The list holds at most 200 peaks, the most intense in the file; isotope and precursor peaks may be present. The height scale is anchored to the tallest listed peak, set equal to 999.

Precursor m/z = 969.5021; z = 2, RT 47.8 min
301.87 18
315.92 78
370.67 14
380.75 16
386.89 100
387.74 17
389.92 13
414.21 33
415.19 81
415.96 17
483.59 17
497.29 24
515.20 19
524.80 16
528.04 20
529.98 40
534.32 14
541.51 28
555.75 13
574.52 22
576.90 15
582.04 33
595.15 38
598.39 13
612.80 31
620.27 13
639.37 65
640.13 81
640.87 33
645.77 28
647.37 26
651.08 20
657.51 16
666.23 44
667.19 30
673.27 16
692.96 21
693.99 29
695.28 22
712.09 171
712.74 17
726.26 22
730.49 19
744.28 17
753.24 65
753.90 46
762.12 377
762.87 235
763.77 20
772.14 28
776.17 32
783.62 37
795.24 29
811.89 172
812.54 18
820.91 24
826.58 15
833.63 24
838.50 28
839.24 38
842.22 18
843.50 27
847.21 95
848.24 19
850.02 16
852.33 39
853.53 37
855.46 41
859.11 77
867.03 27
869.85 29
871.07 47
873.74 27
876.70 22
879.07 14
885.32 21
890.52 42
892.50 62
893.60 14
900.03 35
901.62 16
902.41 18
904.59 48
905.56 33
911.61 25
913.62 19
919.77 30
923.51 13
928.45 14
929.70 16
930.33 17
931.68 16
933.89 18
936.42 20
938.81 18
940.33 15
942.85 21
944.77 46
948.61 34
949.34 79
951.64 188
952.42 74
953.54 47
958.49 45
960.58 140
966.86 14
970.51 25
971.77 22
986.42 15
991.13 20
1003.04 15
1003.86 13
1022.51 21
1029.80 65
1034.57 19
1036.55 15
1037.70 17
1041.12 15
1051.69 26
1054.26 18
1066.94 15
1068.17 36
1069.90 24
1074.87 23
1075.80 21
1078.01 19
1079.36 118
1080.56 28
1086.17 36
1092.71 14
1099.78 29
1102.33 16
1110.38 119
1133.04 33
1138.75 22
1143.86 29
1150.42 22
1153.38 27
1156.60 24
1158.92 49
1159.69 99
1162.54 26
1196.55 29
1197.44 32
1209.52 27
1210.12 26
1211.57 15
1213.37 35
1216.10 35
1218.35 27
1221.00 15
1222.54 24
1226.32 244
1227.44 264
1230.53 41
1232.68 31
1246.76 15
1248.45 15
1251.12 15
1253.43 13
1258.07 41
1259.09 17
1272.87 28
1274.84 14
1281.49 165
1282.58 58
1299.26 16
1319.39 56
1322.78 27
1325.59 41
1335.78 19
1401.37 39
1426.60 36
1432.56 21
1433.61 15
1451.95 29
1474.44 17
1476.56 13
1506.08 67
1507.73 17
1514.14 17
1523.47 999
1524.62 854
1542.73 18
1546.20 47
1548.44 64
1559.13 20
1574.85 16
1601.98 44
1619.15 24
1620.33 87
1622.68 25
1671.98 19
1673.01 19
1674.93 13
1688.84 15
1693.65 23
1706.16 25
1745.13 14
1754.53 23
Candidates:
1. IMAVPTVFLNGEEFASGR (near certain)
Precursor mass error: +9.3 ppm | Share of listed intensity explained: 41% | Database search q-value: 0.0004 | Protein match: Alkyl hydroperoxide reductase subunit F (C8U37_1082, A0A2T5IKS9) | Position in protein: 167-184 | Taxon: Trichococcus patagoniensis | Precursor neutral mass: 1936.990 Da | Order taken from the database: I1-M2, T6-V7, L9-N10, A15-R18
Annotation: y14 1523.47, y14 isotope 1524.62, y14^2 762.12, y11 1226.32, y15^2 811.89, b7 712.09, parent-18^2 960.58, y10 1079.36, a4 386.89, y16^2 847.21, b4 415.19, b3 315.92, b8 859.11, b14 1548.44, y6 666.23, b13 1401.37, y8 852.33, b6-18 595.15, y13 1426.60, y7 795.24, y10 isotope 1080.56, y15 1622.68, y16 1693.65

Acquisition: organism=Trichococcus patagoniensis. Conditions of this sample: strain: DSM 18806T; material: cells; treatment: growth at 0 °C; extract: French press lysate, in-gel tryptic digest; fraction: gel slice b. Digestion: trypsin. Note that the data were acquired on LTQ Orbitrap with CID fragmentation. Fragment m/z values are accurate only to about 0.5.